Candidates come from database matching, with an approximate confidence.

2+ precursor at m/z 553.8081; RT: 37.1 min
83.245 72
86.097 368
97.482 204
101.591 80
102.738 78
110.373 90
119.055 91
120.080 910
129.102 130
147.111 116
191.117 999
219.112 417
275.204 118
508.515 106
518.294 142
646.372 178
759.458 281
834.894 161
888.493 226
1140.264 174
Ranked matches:
1. AFELEELKK: toss-up
2. AFEIEELKK: toss-up
Leucine and isoleucine cannot be told apart here.
Neutral mass: 1105.602 Da
Fragment annotation under the best match: 147.111 [y1 +K], 275.204 [y2 +K], 646.372 [y5 +EEL], 759.458 [y6 +L], 888.493 [y7 +E], 518.294 [y8^2 +F], 219.112 [b2 +AF], 129.102 [y1-H2O], 191.117 [a2], 86.097 [immonium L/I], 120.080 [immonium F]

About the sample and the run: The origin of the sample is Paramecium tetraurelia. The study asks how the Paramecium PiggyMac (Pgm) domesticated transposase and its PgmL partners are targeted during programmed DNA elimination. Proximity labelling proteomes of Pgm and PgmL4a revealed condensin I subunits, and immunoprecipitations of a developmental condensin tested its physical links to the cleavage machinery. Proteins were digested with trypsin. Instrument for these spectra: timsTOF Pro 2.